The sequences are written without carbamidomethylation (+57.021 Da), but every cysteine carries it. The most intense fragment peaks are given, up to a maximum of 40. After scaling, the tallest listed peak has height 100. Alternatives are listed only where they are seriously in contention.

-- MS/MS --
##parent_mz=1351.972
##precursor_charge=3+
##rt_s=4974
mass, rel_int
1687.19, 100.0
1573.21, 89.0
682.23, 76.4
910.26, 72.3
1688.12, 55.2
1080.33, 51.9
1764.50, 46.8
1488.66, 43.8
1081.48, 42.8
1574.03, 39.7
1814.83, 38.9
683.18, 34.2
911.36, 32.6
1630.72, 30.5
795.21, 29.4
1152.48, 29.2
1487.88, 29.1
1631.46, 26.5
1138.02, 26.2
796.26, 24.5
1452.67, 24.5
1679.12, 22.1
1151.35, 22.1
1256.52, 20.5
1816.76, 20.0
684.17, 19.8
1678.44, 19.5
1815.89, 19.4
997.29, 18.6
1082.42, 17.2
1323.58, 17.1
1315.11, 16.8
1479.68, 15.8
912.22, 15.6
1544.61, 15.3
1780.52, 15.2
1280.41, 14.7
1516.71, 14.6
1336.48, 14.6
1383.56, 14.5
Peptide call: VTLITPSGKQEVECPDDQ[Deamidated]YILDAAEEAGIDLPYSCR
Reliability: toss-up
Alternative assignments: VTLITPSGKQ[Deamidated]EVECPDDQYILDAAEEAGIDLPYSCR (long shot)
Measured neutral mass: 4052.894 Da
Fragment annotation for the first candidate: {"682.23": "y5", "683.18": "y5 13C", "795.21": "y6", "910.26": "y7", "911.36": "y7 13C", "1080.33": "y9", "1138.02": "b20²⁺", "1151.35": "y10", "1256.52": "y22²⁺", "1280.41": "y11", "1323.58": "b24²⁺", "1336.48": "y23²⁺", "1452.67": "b26²⁺", "1487.88": "b27²⁺", "1573.21": "b29²⁺", "1630.72": "b30²⁺", "1687.19": "b31²⁺"}

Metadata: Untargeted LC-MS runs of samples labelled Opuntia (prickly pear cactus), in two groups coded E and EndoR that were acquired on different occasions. Digestion of the proteins employed trypsin. Fragmentation = CID. Low-resolution MS/MS; allow 0.5 m/z on fragment masses.